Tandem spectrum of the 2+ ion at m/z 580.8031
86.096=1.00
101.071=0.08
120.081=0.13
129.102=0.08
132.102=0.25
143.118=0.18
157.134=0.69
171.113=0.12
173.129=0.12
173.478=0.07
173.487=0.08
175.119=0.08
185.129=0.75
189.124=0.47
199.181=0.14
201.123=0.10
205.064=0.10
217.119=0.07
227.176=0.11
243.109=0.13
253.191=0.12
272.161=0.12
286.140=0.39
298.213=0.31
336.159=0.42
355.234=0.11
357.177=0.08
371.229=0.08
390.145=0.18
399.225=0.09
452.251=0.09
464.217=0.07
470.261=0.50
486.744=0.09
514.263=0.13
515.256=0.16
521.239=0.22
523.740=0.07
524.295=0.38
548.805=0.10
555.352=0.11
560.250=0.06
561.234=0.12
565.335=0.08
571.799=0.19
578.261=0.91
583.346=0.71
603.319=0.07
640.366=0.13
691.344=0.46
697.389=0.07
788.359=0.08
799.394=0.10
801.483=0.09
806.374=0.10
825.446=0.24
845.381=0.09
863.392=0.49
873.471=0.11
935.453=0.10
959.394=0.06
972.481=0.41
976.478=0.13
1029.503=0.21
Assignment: ALLGDIGGQM(ox)GL
Reliability: 0.50
Next best: ALLGDLGGQM(ox)GL, probability 0.50
These differ only by I and L, which have the same mass.
Observed mass: 1159.592 Da
Ion assignments (top candidate): 86.10: L/I immonium, 101.07: Q immonium, 132.10: y1+, 157.13: a2+, 171.11: y2-H2O+, 185.13: b2+, 189.12: y2+, 199.18: internal-LL-CO, 205.06: internal-M(ox)G, 227.18: internal-LL, 243.11: internal-GGQ, 272.16: y3-CH4SO+, 286.14: internal-LGD, 298.21: b3+, 336.16: y3+, 355.23: b4+, 390.15: internal-GGQM(ox), 399.23: internal-LLGD, 452.25: b5-H2O+, 464.22: y4+, 470.26: b5+, 514.26: y6-CH4SO+, 521.24: y5+, 548.81: p-CH4SO++, 555.35: a6+, 561.23: y6-NH3+, 565.34: b6-H2O+, 571.80: p-H2O++, 578.26: y6+, 583.35: b6+, 640.37: b7+, 691.34: y7+, 697.39: b8+, 788.36: y8-H2O+, 799.39: y9-CH4SO+, 806.37: y8+, 825.45: b9+, 845.38: y9-H2O+, 863.39: y9+, 972.48: b10+, 976.48: y10+, 1029.50: b11+

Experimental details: organism=Homo sapiens. Experimental condition: run type: fraction series; strain: SK-N-MC expressing HLA-A*02:01; material: cells; health: Ewing sarcoma; treatment: interferon gamma; dose: 100 IU/mL; time: 24 h; extract: HLA class I peptides (bb7.2 immunoprecipitation); fraction: 2. The experiment did not involve protease digestion of the sample. Setup: Orbitrap Fusion, HCD.